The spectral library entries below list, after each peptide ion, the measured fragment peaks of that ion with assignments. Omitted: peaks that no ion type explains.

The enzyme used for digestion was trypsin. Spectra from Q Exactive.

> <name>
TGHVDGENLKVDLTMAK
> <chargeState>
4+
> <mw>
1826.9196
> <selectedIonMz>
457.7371
m/e, rel. int., Ion
129.102, 1000, y(1)-H2O
130.086, 218, y(1)-NH3
147.113, 328, y(1)
200.139, 229, y(2)-H2O
201.123, 209, y(2)-NH3
218.150, 366, y(2)
278.125, 115, b(3)-H2O
294.155, 78, int. GHV
296.135, 287, b(3)
312.156, 54, int. DLT-H2O
330.166, 49, int. DLT
349.190, 224, y(3)
357.176, 126, int. ENL
367.206, 65, a(4)
395.203, 97, b(4)
409.184, 68, int. GHVD
450.236, 232, y(4)
492.221, 54, b(5)-H2O
549.244, 60, b(6)-H2O
563.322, 65, y(5)
633.310, 45, b(12) 2+
678.353, 112, y(6)
696.293, 60, b(7)
777.418, 131, y(7)
810.340, 59, b(8)
923.424, 90, b(9)
Certainty: almost certain, 99%

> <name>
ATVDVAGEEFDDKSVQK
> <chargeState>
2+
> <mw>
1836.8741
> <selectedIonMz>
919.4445
m/e, rel. int., Ion
129.102, 1000, y(1)-H2O
130.086, 68, y(1)-NH3
145.097, 156, a(2)
147.113, 93, y(1)
155.081, 114, b(2)-H2O
173.092, 514, b(2)
228.135, 109, int. VAG
254.150, 380, b(3)-H2O
257.161, 174, y(2)-H2O
258.109, 101, int. AGE
258.145, 402, y(2)-NH3
272.161, 78, b(3)
275.171, 146, y(2)
286.140, 200, int. DVA
298.138, 100, int. TVD-H2O
314.172, 112, int. VDV
315.166, 99, int. SVQ
316.114, 91, int. GEE
316.150, 920, int. TVD
343.161, 105, int. DVAG
357.174, 54, int. VAGE
369.177, 380, b(4)-H2O
387.186, 685, b(4)
415.221, 120, int. TVDV
458.262, 76, a(5)
461.272, 261, y(4)
468.247, 247, b(5)-H2O
486.259, 114, b(5)
506.227, 81, int. FDDK
539.283, 69, b(6)-H2O
571.358, 54, y(5)-H2O
589.367, 281, y(5)
676.820, 68, y(12) 2+
704.400, 184, y(6)
819.419, 123, y(7)
966.490, 164, y(8)
1077.516, 65, y(9)-H2O
1095.531, 138, y(9)
1224.573, 79, y(10)
1263.586, 63, y(11)-H2O
1281.595, 321, y(11)
1334.630, 61, y(12)-H2O
1352.633, 385, y(12)
1451.703, 62, y(13)
Certainty: almost certain, 99%

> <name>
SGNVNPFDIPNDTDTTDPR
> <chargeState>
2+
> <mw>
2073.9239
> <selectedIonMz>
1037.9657
m/e, rel. int., Ion
120.081, 32, imm(F)
145.061, 26, b(2)
158.092, 14, y(1)-NH3
175.119, 103, y(1)
186.124, 26, int. NV-CO
199.072, 21, int. DT-H2O
212.103, 43, int. NP
213.087, 23, int. DP
214.118, 25, int. NV
217.082, 61, int. DT
217.135, 22, int. PF-CO
245.129, 18, int. PF
254.161, 21, y(2)-H2O
255.144, 31, y(2)-NH3
259.104, 128, b(3)
272.172, 1000, y(2)
313.114, 46, int. NDT-H2O
327.130, 16, int. PND
330.178, 51, a(4)
331.126, 24, int. NDT
358.172, 52, b(4)
359.171, 20, int. NPF
360.155, 138, int. PFD
455.187, 55, b(5)-NH3
472.216, 32, b(5)
473.241, 19, int. PFDI
552.239, 14, b(6)-NH3
589.292, 35, y(5)
699.306, 16, b(7)-NH3
805.372, 38, y(7)
1131.493, 151, y(10)
1244.566, 24, y(11)
1603.737, 20, y(14)
Certainty: almost certain, 99%

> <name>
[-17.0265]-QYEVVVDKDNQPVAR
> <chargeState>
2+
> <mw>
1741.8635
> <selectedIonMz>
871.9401
m/e, rel. int., Ion
136.076, 87, imm(Y)
158.092, 19, y(1)-NH3
171.149, 76, int. VV-CO
175.119, 161, y(1)
197.128, 24, int. PV
198.124, 29, int. QP-CO
199.144, 68, int. VV
201.123, 56, int. EV-CO
226.119, 170, int. QP
229.117, 74, int. EV
244.130, 53, int. DK
246.156, 78, y(2)
247.108, 230, a(2)
275.102, 378, b(2)
345.223, 16, y(3)
376.150, 107, a(3)
404.145, 1000, b(3)
442.277, 306, y(4)
455.741, 16, y(8)-NH3 2+
458.222, 29, int. VDKD
464.255, 86, y(8) 2+
475.219, 328, a(4)
485.203, 20, b(4)-H2O
503.213, 568, b(4)
521.767, 69, y(9) 2+
553.310, 26, y(5)-NH3
562.789, 24, y(10)-NH3 2+
570.338, 75, y(5)
571.300, 77, y(10) 2+
574.287, 27, a(5)
602.281, 113, b(5)
620.835, 74, y(11) 2+
667.350, 35, y(6)-NH3
670.373, 32, y(12) 2+
684.380, 427, y(6)
782.376, 37, y(7)-NH3
799.405, 320, y(7)
863.428, 21, precursor-NH3 2+
910.480, 29, y(8)-NH3
927.501, 399, y(8)
1024.519, 22, y(9)-H2O
1025.503, 60, y(9)-NH3
1042.527, 583, y(9)
1059.505, 19, b(9)
1124.567, 54, y(10)-NH3
1141.596, 542, y(10)
1223.648, 26, y(11)-NH3
1240.664, 278, y(11)
1339.738, 32, y(12)
Certainty: almost certain, 99%

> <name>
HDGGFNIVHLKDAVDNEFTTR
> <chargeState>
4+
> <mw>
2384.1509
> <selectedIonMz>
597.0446
m/e, rel. int., Ion
120.081, 747, imm(F)
158.092, 180, y(1)-NH3
175.119, 745, y(1)
187.071, 71, int. DA
202.082, 104, int. DN-CO
223.156, 180, int. HL-CO
230.077, 122, int. DN
231.113, 84, int. FT-H2O
237.135, 168, int. VH
244.091, 87, int. NE
249.123, 129, int. FT
251.151, 222, int. HL
253.093, 535, b(2)
259.139, 92, y(2)-NH3
276.167, 214, y(2)
350.218, 85, int. IVH
367.133, 172, b(4)
377.214, 719, y(3)
486.213, 73, a(5)
489.234, 236, b(9) 2+
507.259, 84, y(4)-NH3
514.205, 182, b(5)
524.283, 1000, y(4)
628.246, 682, b(6)
635.316, 174, y(5)-H2O
653.325, 373, y(5)
658.324, 142, b(12)-H2O 2+
667.338, 106, b(12) 2+
702.852, 122, b(13) 2+
713.336, 149, a(7)
724.313, 74, b(7)-NH3
741.329, 351, b(7)
750.347, 77, y(6)-NH3
752.394, 101, b(14) 2+
767.367, 363, y(6)
840.399, 281, b(8)
865.367, 102, y(7)-NH3
882.393, 367, y(7)
1052.504, 73, y(9)
1090.540, 78, b(10)
1167.526, 68, y(10)
Certainty: almost certain, 99%